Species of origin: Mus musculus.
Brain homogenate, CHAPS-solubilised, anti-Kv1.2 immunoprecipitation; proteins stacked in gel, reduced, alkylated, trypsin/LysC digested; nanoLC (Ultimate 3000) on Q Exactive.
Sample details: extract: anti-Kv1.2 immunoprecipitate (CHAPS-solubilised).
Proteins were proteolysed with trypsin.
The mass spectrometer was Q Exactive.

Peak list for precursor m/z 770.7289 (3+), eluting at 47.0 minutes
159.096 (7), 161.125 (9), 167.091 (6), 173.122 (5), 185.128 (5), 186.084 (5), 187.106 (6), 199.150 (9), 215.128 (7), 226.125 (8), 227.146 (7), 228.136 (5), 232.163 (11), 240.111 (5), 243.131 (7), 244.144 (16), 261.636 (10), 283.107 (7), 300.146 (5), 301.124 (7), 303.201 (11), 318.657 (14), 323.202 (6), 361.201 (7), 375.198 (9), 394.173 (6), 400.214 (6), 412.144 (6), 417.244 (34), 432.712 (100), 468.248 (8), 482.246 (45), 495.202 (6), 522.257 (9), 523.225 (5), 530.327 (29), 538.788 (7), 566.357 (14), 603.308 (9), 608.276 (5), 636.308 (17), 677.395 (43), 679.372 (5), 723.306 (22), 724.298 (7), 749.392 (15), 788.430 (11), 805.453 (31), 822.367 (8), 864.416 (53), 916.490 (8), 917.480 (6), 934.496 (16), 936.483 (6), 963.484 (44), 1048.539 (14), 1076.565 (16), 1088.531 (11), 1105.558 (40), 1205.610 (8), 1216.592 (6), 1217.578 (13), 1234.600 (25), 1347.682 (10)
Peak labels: none made
Candidate peptides: no reliable match
Precursor neutral mass: 2309.165 Da